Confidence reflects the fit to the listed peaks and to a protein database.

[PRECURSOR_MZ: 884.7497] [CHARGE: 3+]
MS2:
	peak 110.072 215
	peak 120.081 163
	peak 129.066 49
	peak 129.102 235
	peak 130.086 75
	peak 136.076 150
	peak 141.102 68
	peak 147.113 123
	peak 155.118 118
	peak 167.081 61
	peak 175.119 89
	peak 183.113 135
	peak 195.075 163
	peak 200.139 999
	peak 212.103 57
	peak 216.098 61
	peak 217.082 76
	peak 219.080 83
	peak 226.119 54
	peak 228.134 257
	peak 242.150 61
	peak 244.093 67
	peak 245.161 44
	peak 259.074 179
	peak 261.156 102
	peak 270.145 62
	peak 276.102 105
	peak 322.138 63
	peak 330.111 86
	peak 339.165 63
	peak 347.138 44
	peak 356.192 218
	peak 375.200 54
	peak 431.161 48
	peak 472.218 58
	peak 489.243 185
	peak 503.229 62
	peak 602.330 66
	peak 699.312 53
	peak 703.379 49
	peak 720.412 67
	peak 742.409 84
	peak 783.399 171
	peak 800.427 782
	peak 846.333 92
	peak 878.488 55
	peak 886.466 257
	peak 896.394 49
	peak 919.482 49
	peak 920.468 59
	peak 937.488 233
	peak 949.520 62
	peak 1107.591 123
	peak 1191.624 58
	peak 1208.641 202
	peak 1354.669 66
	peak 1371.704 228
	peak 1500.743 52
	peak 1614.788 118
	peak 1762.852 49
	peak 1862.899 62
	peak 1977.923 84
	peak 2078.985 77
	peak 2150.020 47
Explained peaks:
200.14 a2
800.43 y7
228.13 b2
129.10 y1-18
937.49 y8
1371.70 y12
356.19 b3
110.07 H immonium
1208.64 y11
489.24 y4
783.40 y7-17
120.08 F immonium
136.08 Y immonium
147.11 y1
1107.59 y10
1614.79 y14
276.10 internal-QM(ox)
261.16 y2
1977.92 y17
219.08 internal-M(ox)A
2078.99 y18
217.08 internal-TD
130.09 y1-17
244.09 internal-NE
1354.67 y12-17
602.33 y5
339.17 b3-17
322.14 internal-YTG
1862.90 y16
503.23 b4
216.10 internal-NE-28
242.15 internal-IQ
920.47 y8-17
1191.62 y11-17
472.22 y4-17
375.20 y3
1500.74 y13
703.38 y6
919.48 y8-18
2150.02 y19
347.14 internal-QM(ox)A
First choice: NIQM(ox)ATDTFNEYTGLHPTINNNK 0.99
Matched intensity: 75%
Measured neutral mass: 2651.227 Da
Residues whose order the peaks leave open: N1-I2, T8-F9, G14-L15

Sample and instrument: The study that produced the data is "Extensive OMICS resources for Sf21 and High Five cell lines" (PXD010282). Organisms in this study: Spodoptera frugiperda and Trichoplusia ni. Experimental condition: strain: Sf21; material: cells; extract: tryptic peptides, high pH reversed-phase prefractionated; method: MaxQuant Andromeda peak list, HCD FTMS. For digestion, trypsin was used. These are deconvoluted peaks, so an ion of higher charge, the precursor included, can appear at its 1+ m/z.